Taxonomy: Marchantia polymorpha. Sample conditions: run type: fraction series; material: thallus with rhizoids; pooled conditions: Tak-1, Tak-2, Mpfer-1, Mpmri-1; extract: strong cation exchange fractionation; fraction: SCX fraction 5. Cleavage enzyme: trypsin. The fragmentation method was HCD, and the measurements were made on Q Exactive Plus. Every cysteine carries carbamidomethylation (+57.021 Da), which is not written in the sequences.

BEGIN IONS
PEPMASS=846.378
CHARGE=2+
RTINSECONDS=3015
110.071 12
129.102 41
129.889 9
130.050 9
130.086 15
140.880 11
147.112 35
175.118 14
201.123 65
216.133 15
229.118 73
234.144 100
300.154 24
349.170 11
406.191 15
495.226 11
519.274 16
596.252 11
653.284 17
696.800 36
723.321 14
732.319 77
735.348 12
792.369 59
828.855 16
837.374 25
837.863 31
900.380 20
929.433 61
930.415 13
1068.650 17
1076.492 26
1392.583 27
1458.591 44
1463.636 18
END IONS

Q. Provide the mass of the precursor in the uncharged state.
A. In daltons, 1690.741, from (m/z − 1.00728) × 2.

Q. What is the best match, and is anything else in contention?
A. DLASNDFHGSELGDSK
Assignment confidence: 99%
Not ruled out: none found

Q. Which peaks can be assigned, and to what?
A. y1 +K at 147.112, y2 +S at 234.144, y3 +D at 349.170, y4 +G at 406.191, y5 +L at 519.274, y7 +SE at 735.348, y8 +G at 792.369, y9 +H at 929.433, y10 +F at 1076.492, y12²⁺ +ND at 653.284, y13 +S at 1392.583, y13²⁺ at 696.800, y14 +A at 1463.636, y14²⁺ at 732.319, b2 +DL at 229.118, b3 +A at 300.154, b8 at 900.380, y1-H2O at 129.102, y1-NH3 at 130.086, y2-H2O at 216.133, y14-H2O²⁺ at 723.321, a2 at 201.123, prec-H2O²⁺ at 837.374, prec-NH3²⁺ at 837.863, imm H at 110.071

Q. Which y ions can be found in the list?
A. y1, y2, y3, y4, y5, y7, y8, y9, y10, y12, y13 and y14.